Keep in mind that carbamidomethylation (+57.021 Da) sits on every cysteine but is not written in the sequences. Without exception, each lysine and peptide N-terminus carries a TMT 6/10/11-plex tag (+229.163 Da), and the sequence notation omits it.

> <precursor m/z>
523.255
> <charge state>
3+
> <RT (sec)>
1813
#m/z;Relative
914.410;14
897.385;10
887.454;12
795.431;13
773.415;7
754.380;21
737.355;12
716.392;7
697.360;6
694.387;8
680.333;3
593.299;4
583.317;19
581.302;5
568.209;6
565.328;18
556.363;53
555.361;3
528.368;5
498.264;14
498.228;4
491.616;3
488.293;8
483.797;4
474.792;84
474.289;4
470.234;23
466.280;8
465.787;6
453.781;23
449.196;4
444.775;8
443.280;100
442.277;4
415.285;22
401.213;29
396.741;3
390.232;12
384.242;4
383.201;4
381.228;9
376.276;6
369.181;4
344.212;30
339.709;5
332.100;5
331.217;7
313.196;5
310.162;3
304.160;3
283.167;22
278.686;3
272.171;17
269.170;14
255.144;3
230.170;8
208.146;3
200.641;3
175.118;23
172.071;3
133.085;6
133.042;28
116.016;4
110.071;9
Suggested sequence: NVLCGNIS[Phospho]PER (99%)
Modifications: phosphorylation on S8 | Chemical formula: C59[13C]4H108N18[15N]O23PS | Calculated monoisotopic mass: 1566.7428 Da | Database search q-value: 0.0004 | Protein match: Transcription elongation factor (tcea2, F1QTS2) | Organism: Danio rerio | Observed mass: 1566.743 Da | Order not shown by the fragments: none
Ions assigned: {"imm(C(cam))": 133.042, "internal GN": 172.071, "y1": 175.118, "tag ion": 230.170, "y2": 304.160, "internal CGN": 332.100, "b1": 344.212, "y3-H2O": 383.201, "y3": 401.213, "a2": 415.285, "b2": 443.280, "y4-H3PO4": 470.234, "a3": 528.368, "b3": 556.363, "y4": 568.209, "y5-H3PO4": 583.317, "y6-H3PO4": 697.360, "b4": 716.392, "y7-H3PO4": 754.380, "b5": 773.415, "b6": 887.454, "y8-H3PO4": 914.410}

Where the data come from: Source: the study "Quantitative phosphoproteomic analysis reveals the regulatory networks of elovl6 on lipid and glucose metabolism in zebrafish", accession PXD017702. The analysed material came from Danio rerio. Sample details: material: liver; extract: IMAC phosphopeptide enrichment; tmt mix: wild type and elovl6 knockout livers. The peptides result from digestion with trypsin. Which instrument and fragmentation? Q Exactive Plus and HCD.